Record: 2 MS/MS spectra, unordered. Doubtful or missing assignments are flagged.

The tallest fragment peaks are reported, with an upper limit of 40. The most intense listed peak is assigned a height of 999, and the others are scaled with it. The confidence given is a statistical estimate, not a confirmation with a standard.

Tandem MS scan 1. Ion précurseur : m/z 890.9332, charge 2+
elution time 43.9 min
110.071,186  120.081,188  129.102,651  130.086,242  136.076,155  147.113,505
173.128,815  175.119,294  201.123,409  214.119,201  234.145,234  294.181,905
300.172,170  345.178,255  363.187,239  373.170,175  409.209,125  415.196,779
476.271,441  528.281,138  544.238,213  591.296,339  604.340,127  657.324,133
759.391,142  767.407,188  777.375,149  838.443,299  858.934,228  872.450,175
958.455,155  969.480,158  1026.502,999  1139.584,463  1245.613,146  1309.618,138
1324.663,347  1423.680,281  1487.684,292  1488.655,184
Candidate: TVGDVNTDRPGM[+15.9949]LDFK (likely, 80%) / TVGDVNTDRP[+15.9949]GMLDFK (unlikely, 10%)
Same sequence; the site is what is uncertain.
Peak identities for the leading candidate:
110.071,186[unassigned]  120.081,188[Imm-F]  129.102,651[y1-H2O]  130.086,242[y1-NH3]  136.076,155[unassigned]  147.113,505[y1]
173.128,815[a2]  175.119,294[unassigned]  201.123,409[b2]  214.119,201[unassigned]  234.145,234[unassigned]  294.181,905[y2]
300.172,170[unassigned]  345.178,255[a4]  363.187,239[unassigned]  373.170,175[b4]  409.209,125[y3]  415.196,779[unassigned]
476.271,441[unassigned]  528.281,138[unassigned]  544.238,213[unassigned]  591.296,339[unassigned]  604.340,127[unassigned]  657.324,133[unassigned]
759.391,142[unassigned]  767.407,188[unassigned]  777.375,149[unassigned]  838.443,299[unassigned]  858.934,228[prec-CH4SO++]  872.450,175[unassigned]
958.455,155[b9]  969.480,158[unassigned]  1026.502,999[unassigned]  1139.584,463[unassigned]  1245.613,146[y11-CH4SO]  1309.618,138[y11]
1324.663,347[unassigned]  1423.680,281[b14-CH4SO]  1487.684,292[b14]  1488.655,184[unassigned]

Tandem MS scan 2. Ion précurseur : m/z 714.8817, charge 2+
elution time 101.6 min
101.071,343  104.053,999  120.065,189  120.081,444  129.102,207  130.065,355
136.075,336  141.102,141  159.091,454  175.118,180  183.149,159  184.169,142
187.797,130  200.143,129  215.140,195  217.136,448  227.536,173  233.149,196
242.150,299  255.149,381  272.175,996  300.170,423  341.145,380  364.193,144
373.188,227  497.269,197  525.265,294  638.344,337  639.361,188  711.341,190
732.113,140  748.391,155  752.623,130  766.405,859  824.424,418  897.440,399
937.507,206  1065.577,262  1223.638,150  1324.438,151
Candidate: WLPAGDALLQMIT (confident, 99%)
Peak identities:
101.071,343[Imm-Q]  104.053,999[Imm-M]  120.065,189[y1]  120.081,444[unassigned]  129.102,207[unassigned]  130.065,355[unassigned]
136.075,336[unassigned]  141.102,141[unassigned]  159.091,454[Imm-W]  175.118,180[unassigned]  183.149,159[unassigned]  184.169,142[unassigned]
187.797,130[unassigned]  200.143,129[unassigned]  215.140,195[y2-H2O]  217.136,448[unassigned]  227.536,173[unassigned]  233.149,196[y2]
242.150,299[unassigned]  255.149,381[unassigned]  272.175,996[a2]  300.170,423[b2]  341.145,380[internal PAGD]  364.193,144[y3]
373.188,227[internal LQM]  497.269,197[unassigned]  525.265,294[internal PAGDAL]  638.344,337[unassigned]  639.361,188[unassigned]  711.341,190[b7]
732.113,140[unassigned]  748.391,155[unassigned]  752.623,130[unassigned]  766.405,859[unassigned]  824.424,418[b8]  897.440,399[unassigned]
937.507,206[b9]  1065.577,262[b10]  1223.638,150[unassigned]  1324.438,151[unassigned]

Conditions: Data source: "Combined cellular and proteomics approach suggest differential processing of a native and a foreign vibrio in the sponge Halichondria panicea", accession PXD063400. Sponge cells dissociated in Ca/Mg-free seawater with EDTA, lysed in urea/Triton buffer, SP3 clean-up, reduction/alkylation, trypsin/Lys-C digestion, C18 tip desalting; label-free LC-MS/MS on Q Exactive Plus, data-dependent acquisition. The digest was prepared with trypsin. Spectra were acquired by HCD fragmentation; the instrument was Q Exactive Plus.